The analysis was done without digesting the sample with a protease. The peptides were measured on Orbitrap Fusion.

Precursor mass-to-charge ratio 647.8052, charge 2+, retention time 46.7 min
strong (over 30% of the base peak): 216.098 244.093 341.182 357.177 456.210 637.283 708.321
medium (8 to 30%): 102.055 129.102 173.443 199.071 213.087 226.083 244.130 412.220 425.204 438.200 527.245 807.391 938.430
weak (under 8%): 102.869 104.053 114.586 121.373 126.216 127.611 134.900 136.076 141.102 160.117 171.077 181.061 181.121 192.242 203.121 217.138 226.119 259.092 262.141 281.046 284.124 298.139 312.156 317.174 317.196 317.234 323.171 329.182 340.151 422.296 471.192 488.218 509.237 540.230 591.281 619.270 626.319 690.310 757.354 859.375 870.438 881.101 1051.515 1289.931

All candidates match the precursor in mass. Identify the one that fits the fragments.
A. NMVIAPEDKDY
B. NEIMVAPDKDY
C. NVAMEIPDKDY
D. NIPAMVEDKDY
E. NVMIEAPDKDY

B, which is NEIMVAPDKDY.

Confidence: 0.99
Identified fragments:
637.283  y5
244.093  b2
708.321  y6
357.177  b3
341.182  int. PDK
456.210  int. PDKD
216.098  a2
938.430  y8
425.204  y3
807.391  y7
226.083  b2-H2O
412.220  int. APDK
244.130  int. DK
213.087  int. PD
102.055  immonium E
488.218  b4
1051.515  y9
619.270  y5-H2O
690.310  y6-H2O
540.230  y4
340.151  b3-NH3
329.182  a3
136.076  immonium Y
284.124  int. APD
471.192  b4-NH3
104.053  immonium M